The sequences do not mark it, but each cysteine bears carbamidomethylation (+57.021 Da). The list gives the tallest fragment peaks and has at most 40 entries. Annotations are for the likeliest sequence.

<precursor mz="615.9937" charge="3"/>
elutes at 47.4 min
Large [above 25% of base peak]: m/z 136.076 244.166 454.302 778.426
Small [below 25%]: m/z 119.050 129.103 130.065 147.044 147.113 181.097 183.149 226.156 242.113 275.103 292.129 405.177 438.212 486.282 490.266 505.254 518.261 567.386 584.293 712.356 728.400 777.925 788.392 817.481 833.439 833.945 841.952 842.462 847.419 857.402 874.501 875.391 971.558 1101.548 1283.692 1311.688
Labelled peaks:
m/z 244.166: y2
m/z 136.076: immonium Y
m/z 778.426: y14++ iso1
m/z 454.302: y4
m/z 777.925: y14++
m/z 226.156: y2-H2O
m/z 857.402: b7-H2O
m/z 486.282: y9++
m/z 971.558: y9
m/z 874.501: y8
m/z 129.103: y1-H2O
m/z 147.113: y1
m/z 292.129: b2
m/z 518.261: PGSYL internal
m/z 833.945: y15-NH3++ iso1
m/z 841.952: y15++
m/z 567.386: y5
m/z 817.481: y7
m/z 584.293: b5-H2O
m/z 505.254: b4
m/z 438.212: b7++
m/z 833.439: y15-NH3++
m/z 242.113: SPG internal
m/z 405.177: PGSY internal
m/z 275.103: b2-NH3
Peptide: YQGRPWSPGSYLPIPK (0.99)
Modified residues: none | Chemical formula: C88H128N22O22 | Calculated monoisotopic mass: 1844.9574 Da | Taxon: Homo sapiens | Neutral mass: 1844.959 Da

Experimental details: In terms of species, the sample is from Homo sapiens. Fragmentation by HCD.